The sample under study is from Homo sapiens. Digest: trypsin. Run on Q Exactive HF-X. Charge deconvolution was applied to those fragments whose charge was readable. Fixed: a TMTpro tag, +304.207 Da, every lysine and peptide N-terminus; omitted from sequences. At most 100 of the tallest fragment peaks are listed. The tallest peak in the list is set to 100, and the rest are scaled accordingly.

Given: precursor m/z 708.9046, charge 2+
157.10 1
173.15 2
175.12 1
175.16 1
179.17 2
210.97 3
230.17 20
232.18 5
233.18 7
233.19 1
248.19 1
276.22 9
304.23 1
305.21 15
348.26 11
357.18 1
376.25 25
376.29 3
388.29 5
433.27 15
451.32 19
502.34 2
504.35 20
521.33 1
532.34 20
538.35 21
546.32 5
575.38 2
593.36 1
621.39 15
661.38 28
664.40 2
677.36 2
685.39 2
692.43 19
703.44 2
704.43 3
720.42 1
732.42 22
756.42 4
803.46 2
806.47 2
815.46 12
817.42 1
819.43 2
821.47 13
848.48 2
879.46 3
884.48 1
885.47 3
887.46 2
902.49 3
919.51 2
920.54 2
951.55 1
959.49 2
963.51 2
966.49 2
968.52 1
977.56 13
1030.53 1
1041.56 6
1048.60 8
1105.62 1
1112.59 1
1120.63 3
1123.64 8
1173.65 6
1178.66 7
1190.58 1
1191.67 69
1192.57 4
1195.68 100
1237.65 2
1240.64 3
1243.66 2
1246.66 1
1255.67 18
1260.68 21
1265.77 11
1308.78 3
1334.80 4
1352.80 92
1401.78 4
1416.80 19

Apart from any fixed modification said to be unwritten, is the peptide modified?
Yes, the peptide is modified: oxidation on M6.

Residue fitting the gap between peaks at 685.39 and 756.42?
Spacing 71.03 -> alanine (A), residue mass 71.04.

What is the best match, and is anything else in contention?
  AGVEAM[Oxidation]SK	confident, 99%

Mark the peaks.
661.38 b4; 376.25 b1; 732.42 b5; 538.35 y2; 504.35 a3; 532.34 b3; 451.32 y1; 1416.80 p; 692.43 y4-CH4SO; 621.39 y3-CH4SO; 305.21 whole tag; 433.27 b2; 821.47 y5-CH4SO; 977.56 y7-CH4SO; 815.46 b6-CH4SO; 348.26 a1; 1041.56 y7; 756.42 y4; 885.47 y5; 879.46 b6; 902.49 b7-CH4SO; 704.43 a5; 920.54 y6-CH4SO; 685.39 y3; 966.49 b7; 521.33 y2-NH3; 357.18 GVEA internal